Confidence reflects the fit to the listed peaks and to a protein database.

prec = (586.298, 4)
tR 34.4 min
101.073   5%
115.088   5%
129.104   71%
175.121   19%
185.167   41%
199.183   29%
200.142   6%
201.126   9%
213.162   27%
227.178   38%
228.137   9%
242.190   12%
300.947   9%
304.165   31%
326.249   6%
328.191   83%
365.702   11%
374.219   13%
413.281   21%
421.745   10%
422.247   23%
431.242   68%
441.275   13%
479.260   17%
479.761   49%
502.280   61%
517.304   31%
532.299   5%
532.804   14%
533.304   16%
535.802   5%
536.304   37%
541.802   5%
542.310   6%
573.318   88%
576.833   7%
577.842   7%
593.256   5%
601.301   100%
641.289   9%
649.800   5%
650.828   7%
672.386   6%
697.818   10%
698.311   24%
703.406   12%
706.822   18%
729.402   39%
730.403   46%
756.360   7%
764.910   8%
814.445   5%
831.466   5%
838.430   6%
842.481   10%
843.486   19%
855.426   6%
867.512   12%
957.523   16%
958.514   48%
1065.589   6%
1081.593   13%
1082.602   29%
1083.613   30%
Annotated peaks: {"517.304": "y_5", "703.406": "y_7", "831.466": "y_8", "228.137": "b_2", "649.800": "b_11^2", "706.822": "b_12^2", "756.360": "b_13^2", "129.104": "y_1-H2O", "814.445": "y_8-NH3", "641.289": "b_11-NH3^2", "697.818": "b_12-H2O^2", "698.311": "b_12-NH3^2", "101.073": "a_1", "200.142": "a_2"}
Putative peptide: QVIMSHRDDTDNVQSVPSVSK [probable, 90%]
PTMs: none; Chemical formula: C96H160N30O36S; Calculated mass: 2341.1332 Da; Bond coverage: 6 of 20; Protein match: Cell division protein FtsA (ftsA, A0AB35FZ09); Species: Leuconostoc gelidum; Observed mass: 2341.163 Da
Probable second peptide in the scan: ILVKPAEEGSGVAAGGAAR (3+), giving y_1 175.121, b_2 227.178, b_3 326.249, y_4 374.219, y_5 431.242, y_6 502.280, y_7 573.318, y_8 672.386, b_11 1081.593

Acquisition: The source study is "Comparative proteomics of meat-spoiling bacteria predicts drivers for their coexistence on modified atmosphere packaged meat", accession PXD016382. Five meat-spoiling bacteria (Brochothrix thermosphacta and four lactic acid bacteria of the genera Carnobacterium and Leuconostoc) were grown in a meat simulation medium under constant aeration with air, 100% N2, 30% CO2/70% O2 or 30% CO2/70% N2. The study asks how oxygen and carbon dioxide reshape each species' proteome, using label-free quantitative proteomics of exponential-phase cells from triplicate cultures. Experimental condition: material: bacterial cells; medium: meat simulation medium; time: exponential growth phase. Digestion of the proteins employed trypsin. Spectra were recorded on Q Exactive HF-X using HCD fragmentation.